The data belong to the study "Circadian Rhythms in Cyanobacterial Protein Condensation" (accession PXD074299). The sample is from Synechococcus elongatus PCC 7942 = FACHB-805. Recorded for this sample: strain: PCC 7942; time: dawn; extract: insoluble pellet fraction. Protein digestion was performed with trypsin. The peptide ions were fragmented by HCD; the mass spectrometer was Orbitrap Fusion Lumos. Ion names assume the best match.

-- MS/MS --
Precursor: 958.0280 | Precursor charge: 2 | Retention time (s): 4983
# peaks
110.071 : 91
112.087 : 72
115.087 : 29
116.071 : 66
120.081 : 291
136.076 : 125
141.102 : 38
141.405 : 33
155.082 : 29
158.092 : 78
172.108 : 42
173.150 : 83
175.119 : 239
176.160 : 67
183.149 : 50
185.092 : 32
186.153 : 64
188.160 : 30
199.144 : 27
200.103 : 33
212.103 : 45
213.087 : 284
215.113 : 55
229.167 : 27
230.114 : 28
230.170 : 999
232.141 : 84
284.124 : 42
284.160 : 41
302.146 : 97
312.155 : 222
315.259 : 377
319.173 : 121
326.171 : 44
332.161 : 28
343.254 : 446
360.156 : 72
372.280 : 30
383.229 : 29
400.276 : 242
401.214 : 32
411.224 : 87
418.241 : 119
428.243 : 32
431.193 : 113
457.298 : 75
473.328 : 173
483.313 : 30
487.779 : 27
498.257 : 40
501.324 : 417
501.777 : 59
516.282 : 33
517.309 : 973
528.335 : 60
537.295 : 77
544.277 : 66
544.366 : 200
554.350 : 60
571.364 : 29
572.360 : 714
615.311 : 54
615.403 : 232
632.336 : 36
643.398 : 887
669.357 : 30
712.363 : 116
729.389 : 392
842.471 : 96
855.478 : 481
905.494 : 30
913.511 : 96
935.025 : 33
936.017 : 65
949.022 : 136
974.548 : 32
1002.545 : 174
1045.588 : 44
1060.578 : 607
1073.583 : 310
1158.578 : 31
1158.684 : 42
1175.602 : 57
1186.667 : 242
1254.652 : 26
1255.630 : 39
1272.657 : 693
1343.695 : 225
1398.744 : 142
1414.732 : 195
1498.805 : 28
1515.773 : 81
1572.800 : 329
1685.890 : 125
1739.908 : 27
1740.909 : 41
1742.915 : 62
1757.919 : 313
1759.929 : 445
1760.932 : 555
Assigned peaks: imm. R-NH3 112.087, imm. F 120.081, y1-NH3 158.092, y1 175.119, internal PD-CO 185.092, internal VV 199.144, internal GTA-H2O 212.103, internal PD 213.087, y2-NH3 215.113, internal GTA 230.114, cleaved tag 230.170, y2 232.141, internal APD 284.124, y3-NH3 302.146, internal PDV 312.155, a1 315.259, y3 319.173, internal LPD 326.171, b1 343.254, internal PDF 360.156, a2 372.280, b2 400.276, y4-NH3 401.214, internal PDVV 411.224, y4 418.241, internal APDF 431.193, a3 473.328, b3-H2O 483.313, internal PDVVS 498.257, b3 501.324, y5 517.309, internal PDFAL 544.277, a4 544.366, b4-H2O 554.350, b4 572.360, y6-NH3 615.311, a5 615.403, y6 632.336, b5 643.398, y7-NH3 712.363, y7 729.389, y8 842.471, b7 855.478, y9 913.511, precursor-H2O^2+ 949.022, a8 974.548, b8 1002.545, a9 1045.588, y10 1060.578, b9 1073.583, y11-NH3 1158.578, a10 1158.684, y11 1175.602, b10 1186.667, y12-H2O 1254.652, y12-NH3 1255.630, y12 1272.657, y13 1343.695, b12 1398.744, y14 1414.732, y15 1515.773, y16 1572.800
Candidates, best first:
1. [TMT6plex]-LGTAAPDFALPDVVSGR, very high, 99%
Molecular formula: C83[13C]4H140N21[15N]O26 | Precursor mass error: +0.0 ppm | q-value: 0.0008 | Specificity: one end was not made by the enzyme